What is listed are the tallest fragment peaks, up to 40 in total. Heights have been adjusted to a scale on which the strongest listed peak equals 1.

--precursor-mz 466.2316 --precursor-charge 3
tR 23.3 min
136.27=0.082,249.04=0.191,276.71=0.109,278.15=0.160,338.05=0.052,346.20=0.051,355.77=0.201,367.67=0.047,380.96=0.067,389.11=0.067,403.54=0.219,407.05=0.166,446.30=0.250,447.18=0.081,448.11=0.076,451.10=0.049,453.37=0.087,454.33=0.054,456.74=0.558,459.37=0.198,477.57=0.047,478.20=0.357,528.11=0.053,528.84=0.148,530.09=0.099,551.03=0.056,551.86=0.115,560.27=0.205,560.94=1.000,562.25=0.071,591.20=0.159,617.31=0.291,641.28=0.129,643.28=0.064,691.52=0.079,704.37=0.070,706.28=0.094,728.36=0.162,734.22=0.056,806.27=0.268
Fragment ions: y2 +MK = 278.15, y3 +E = 407.05, y4 +A = 478.20, y5 +L = 591.20, y6 +D = 706.28, y9^2+ +REE = 560.94, b4 = 562.25, b5 +E = 691.52, b5^2+ = 346.20, b6 +D = 806.27, b6^2+ = 403.54, b9^2+ +LAE = 560.27, y3-H2O = 389.11, b7-H2O^2+ = 451.10, a2 = 249.04
Top candidate: YIREEDLAEMK
Match confidence: 99%
Other candidates: none in contention
Modifications: none
Chemical formula: C60H97N15O21S
Monoisotopic mass: 1395.6704 Da
Mass error: +1.8 ppm
Bonds covered: 7 of 10
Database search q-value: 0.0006
Protein's organism: Trichococcus patagoniensis
Precursor neutral mass: 1395.673 Da
Order not shown by the fragments: Y1-I2, R3-E4, M10-K11

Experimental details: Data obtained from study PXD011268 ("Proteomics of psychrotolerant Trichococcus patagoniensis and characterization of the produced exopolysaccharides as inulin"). This one is from Trichococcus patagoniensis. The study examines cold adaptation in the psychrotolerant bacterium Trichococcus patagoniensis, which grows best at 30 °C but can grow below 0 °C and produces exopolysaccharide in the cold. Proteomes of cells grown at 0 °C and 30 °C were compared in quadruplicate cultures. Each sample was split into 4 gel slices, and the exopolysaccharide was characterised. Experimental condition: strain: DSM 18806T; material: cells; treatment: growth at 30 °C; extract: French press lysate, in-gel tryptic digest; fraction: gel slice a. Digest: trypsin. The measurements used LTQ Orbitrap as the mass spectrometer and CID for fragmentation. Fragment masses are of low resolution, good to about 0.5 m/z.